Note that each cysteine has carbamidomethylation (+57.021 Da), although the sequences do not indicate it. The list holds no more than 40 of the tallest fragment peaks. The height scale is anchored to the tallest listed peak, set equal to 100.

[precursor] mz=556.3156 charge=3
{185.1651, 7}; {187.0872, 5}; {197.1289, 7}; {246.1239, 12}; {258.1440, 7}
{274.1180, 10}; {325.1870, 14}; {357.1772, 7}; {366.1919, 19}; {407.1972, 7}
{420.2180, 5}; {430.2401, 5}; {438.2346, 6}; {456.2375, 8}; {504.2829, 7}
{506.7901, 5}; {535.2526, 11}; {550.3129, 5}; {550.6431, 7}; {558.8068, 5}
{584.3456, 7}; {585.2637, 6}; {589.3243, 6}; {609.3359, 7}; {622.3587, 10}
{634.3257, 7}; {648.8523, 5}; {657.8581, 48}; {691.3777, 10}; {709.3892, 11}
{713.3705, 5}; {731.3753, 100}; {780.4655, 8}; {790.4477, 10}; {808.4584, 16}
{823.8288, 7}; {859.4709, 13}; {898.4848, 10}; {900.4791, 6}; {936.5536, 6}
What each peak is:
y3 +MEK: 407.1972
y4 +Q: 535.2526
y5 +V: 634.3257
y6 +P: 731.3753
y6++: 366.1919
y7 +K: 859.4709
y7++: 430.2401
y10++ +ASV: 558.8068
y11++ +T: 609.3359
y12++ +P: 657.8581
b6: 622.3587
b7 +S: 709.3892
b8 +V: 808.4584
b9 +K: 936.5536
y2-H2O: 258.1440
y6-H2O: 713.3705
y12-H2O++: 648.8523
b7-H2O: 691.3777
b8-H2O: 790.4477
a2: 197.1289
a8: 780.4655
precursor-H2O+++: 550.3129
precursor-NH3+++: 550.6431
internal PVQ: 325.1870
internal PTAS: 357.1772
internal PTASVK: 584.3456
Sequences that fit: {"[-17.0265]-QLKPTASVKPVQMEK": 0.99}
Protein match: G2/mitotic-specific cyclin-B2 (CCNB2, O95067) | Precursor neutral mass: 1665.925 Da | Residues whose order the peaks leave open: Q1-K3, M13-K15

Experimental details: Sampled organism(s): Homo sapiens. Sample details: run type: fraction series; material: cell lysate tryptic digest; method: 2D SCX-RP UHPLC-MS/MS, long gradients; fraction: SCX 100 mM salt step. The sample was digested using trypsin. Fragmented by HCD.